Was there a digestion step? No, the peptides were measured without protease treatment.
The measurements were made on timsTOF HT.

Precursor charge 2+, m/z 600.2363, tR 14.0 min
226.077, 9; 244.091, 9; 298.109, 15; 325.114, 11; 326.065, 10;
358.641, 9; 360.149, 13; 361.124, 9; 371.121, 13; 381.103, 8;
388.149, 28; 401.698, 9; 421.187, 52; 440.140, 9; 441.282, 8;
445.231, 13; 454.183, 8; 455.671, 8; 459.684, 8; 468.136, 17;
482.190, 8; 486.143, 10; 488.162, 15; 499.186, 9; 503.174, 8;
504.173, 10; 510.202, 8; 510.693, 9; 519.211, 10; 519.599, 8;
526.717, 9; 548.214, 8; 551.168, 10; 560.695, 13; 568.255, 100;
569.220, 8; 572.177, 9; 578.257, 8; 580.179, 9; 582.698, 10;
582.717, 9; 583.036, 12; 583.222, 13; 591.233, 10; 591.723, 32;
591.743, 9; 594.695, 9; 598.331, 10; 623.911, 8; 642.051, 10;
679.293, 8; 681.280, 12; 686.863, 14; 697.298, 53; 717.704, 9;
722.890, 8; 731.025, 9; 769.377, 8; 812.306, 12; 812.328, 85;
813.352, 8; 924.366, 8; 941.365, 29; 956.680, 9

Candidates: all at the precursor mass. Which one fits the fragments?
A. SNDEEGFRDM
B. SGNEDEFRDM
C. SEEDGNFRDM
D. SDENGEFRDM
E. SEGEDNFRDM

Answer: B
Matched b and y ions by option: 2 for A, 7 for B, 2 for C, 4 for D and 2 for E.

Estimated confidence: near certain, 99%
Peak labels:
m/z 244.091: int(NE)
m/z 360.149: a4
m/z 371.121: b4-NH3
m/z 388.149: b4
m/z 421.187: y3
m/z 459.684: b8-NH3++
m/z 486.143: b5-NH3
m/z 488.162: int(NEDE)
m/z 503.174: b5
m/z 568.255: y4
m/z 591.233: precursor-H2O++
m/z 591.723: precursor-NH3++
m/z 679.293: y5-H2O
m/z 697.298: y5
m/z 812.328: y6
m/z 941.365: y7